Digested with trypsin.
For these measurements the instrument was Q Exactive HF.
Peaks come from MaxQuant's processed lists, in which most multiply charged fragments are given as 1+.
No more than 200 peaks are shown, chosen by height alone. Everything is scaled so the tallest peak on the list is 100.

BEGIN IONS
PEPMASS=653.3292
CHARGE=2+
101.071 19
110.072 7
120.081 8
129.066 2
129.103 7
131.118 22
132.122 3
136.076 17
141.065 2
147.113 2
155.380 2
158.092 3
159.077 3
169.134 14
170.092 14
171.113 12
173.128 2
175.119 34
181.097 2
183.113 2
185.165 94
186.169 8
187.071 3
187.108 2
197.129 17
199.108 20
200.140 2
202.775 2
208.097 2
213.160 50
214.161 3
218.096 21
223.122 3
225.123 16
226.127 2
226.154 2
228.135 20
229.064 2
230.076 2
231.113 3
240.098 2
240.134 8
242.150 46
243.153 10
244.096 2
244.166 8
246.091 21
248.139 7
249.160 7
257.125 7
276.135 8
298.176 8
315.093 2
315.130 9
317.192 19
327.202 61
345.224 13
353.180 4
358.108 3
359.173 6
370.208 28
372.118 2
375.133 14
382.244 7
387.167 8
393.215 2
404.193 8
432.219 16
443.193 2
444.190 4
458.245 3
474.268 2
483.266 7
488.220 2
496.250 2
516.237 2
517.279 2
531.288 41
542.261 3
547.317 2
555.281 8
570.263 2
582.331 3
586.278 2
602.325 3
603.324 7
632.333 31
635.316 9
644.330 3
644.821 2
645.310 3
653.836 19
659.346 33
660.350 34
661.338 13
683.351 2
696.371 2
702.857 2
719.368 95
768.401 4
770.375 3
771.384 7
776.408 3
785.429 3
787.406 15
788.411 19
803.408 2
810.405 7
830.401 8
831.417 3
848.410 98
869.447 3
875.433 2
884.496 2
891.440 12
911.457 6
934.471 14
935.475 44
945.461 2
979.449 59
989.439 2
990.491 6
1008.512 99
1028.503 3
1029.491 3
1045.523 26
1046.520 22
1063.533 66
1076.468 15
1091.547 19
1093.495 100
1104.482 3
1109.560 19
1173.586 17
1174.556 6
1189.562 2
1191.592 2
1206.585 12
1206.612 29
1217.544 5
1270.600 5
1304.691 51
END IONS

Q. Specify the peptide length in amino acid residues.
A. The peptide has 12 residues.

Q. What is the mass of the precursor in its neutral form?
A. The neutral mass is 1304.644 Da, from (m/z − 1.00728) × 2.

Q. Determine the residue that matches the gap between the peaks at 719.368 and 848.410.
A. Difference 129.042, in line with glutamate (E) (residue mass 129.043).

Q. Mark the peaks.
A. 158.092 is y(1)-NH3, 175.119 is y(1), 185.165 is a(2), 186.169 is a(2) isotope, 213.160 is b(2), 214.161 is b(2) isotope, 327.202 is b(3), 345.224 is y(3), 359.173 is int LNM, 375.133 is int NME, 458.245 is b(4), 474.268 is y(4), 488.220 is int LNME, 531.288 is y(5), 570.263 is b(5)-NH3, 632.333 is y(6), 719.368 is y(7), 830.401 is y(8)-H2O, 848.410 is y(8), 979.449 is y(9), 1076.468 is y(10)-NH3, 1093.495 is y(10), 1206.585 is y(11)

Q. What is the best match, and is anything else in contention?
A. VLNMESTGEAVR, very high, 99%

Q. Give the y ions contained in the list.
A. y1, y3, y4, y5, y6, y7, y8, y9, y10 and y11.

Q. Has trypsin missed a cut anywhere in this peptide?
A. Count: 0.